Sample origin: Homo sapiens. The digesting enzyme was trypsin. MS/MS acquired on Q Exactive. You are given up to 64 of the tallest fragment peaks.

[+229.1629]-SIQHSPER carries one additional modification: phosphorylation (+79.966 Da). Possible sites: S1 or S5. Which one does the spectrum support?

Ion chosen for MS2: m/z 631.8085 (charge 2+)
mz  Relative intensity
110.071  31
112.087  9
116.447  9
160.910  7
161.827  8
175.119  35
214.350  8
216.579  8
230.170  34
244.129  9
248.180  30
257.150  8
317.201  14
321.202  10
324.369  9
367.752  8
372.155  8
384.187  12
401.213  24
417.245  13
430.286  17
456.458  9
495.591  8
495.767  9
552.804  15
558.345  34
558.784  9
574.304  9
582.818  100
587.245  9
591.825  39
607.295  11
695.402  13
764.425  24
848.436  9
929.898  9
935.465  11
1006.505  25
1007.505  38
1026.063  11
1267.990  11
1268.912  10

S5 is the modified position, so the peptide reads [+229.1629]-SIQHS[+79.9663]PER. A fit to b1 at 317.201, b2 at 430.286 and b3 at 558.345 is obtained with S5 and not with S1.

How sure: 99%
Interpreted peaks: 110.07 immonium H; 112.09 immonium R-NH3; 175.12 y1; 230.17 intact tag; 317.20 b1; 384.19 y3-NH3; 401.21 y3; 430.29 b2; 495.77 b7-H3PO4^2+; 558.35 b3; 582.82 p-H3PO4^2+; 607.30 y5-H3PO4; 695.40 b4; 764.43 b5-H3PO4; 848.44 y7-H3PO4